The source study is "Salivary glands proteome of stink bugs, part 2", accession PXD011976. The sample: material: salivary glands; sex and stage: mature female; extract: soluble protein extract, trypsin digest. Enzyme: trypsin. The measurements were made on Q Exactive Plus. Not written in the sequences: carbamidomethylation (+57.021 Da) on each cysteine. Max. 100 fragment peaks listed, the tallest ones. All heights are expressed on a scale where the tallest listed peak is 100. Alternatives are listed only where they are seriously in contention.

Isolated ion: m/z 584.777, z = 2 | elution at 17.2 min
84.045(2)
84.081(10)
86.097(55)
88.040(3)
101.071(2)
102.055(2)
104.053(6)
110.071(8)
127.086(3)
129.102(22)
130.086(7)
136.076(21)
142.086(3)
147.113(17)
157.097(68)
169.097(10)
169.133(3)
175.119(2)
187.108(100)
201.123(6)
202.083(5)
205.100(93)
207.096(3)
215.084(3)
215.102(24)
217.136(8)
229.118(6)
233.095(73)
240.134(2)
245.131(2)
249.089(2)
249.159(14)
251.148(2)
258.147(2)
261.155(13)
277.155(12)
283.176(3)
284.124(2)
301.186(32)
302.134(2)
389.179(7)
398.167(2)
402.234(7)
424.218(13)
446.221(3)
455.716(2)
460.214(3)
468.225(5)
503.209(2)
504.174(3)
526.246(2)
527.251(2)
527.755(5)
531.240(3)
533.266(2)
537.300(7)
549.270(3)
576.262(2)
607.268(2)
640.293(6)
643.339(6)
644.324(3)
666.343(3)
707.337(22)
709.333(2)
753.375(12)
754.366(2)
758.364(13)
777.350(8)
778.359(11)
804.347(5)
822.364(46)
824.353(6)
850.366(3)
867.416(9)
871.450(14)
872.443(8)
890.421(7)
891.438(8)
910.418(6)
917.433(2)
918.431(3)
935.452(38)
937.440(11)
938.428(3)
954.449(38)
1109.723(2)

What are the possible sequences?
DVSNSELYNK, probability 99%

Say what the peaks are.
147.113,y1+
261.155,y2+
424.218,y3+
537.300,y4+
666.343,y5+
753.375,y6+
867.416,y7+
954.449,y8+
215.102,b2+
302.134,b3+
503.209,b5+
129.102,y1-H2O+
130.086,y1-NH3+
284.124,b3-H2O+
398.167,b4-H2O+
88.040,a1+
187.108,a2+
576.262,p-NH3++
84.045,immonium E-H2O
84.081,immonium K-NH3
86.097,immonium L/I
102.055,immonium E
136.076,immonium Y

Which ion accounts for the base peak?
The peak at m/z 187.108 comes from a2+, that is, the first 2 residues (DV), charge 1+, minus CO.